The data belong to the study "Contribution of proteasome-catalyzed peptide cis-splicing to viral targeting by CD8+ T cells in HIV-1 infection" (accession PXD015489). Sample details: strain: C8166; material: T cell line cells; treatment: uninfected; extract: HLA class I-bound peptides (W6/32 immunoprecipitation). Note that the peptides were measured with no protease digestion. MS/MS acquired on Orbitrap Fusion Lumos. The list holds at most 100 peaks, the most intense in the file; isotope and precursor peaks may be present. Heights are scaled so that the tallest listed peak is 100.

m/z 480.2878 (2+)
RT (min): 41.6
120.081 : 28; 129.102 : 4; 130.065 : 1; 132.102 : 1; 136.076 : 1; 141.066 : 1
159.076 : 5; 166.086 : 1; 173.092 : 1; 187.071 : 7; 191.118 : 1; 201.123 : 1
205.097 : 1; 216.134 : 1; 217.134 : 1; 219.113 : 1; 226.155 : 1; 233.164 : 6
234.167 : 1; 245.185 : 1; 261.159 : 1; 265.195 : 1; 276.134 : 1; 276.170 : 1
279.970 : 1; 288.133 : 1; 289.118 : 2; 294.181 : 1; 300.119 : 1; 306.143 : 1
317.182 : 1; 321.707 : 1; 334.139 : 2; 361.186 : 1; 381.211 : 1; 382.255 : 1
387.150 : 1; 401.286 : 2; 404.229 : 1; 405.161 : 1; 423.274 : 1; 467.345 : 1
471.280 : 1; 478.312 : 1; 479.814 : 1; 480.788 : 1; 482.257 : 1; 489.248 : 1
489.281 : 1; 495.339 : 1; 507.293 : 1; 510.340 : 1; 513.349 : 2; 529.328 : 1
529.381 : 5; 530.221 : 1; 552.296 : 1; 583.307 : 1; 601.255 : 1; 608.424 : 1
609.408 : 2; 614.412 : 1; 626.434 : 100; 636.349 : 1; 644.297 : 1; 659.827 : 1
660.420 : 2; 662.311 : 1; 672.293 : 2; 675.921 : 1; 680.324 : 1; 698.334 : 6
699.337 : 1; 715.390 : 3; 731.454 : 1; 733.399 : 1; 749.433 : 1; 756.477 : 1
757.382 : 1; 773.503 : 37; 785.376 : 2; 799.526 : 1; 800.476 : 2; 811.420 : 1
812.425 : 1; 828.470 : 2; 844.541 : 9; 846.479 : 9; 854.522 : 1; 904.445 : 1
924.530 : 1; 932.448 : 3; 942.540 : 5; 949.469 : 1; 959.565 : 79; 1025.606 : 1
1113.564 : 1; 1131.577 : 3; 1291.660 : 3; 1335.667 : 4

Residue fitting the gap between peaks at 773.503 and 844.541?
A residue mass of 71.037, that of alanine (A), matches the observed gap of 71.038.

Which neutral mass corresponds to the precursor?
Neutral mass: 958.561 Da; formula: (m/z − 1.00728) × 2.

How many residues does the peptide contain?
Residue count: 8.

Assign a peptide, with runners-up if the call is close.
{"DAFPKRIL": "near certain, 99%"}

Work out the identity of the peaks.
imm. F = 120.081; y1+ = 132.102; a2+ = 159.076; b2+ = 187.071; int(AF-CO) = 191.118; int(AF) = 219.113; int(PK) = 226.155; y2+ = 245.185; y4++ = 265.195; a3+ = 306.143; b3+ = 334.139; int(PKR) = 382.255; y3+ = 401.286; parent-H2O++ = 471.280; int(PKRI) = 495.339; int(FPKR) = 529.328; y4+ = 529.381; y5-NH3+ = 609.408; y5+ = 626.434; b6+ = 715.390; y6-NH3+ = 756.477; y6+ = 773.503; a7+ = 800.476; b7+ = 828.470; y7+ = 844.541; parent+ = 959.565
Looks chimeric with: FIDTTSKF, charge 2, m/z 479.75; its peaks: y1+ = 166.086; b2+ = 261.159; y2+ = 294.181; y3+ = 381.211; y4+ = 482.257; y5+ = 583.307; y6+ = 698.334; y7+ = 811.420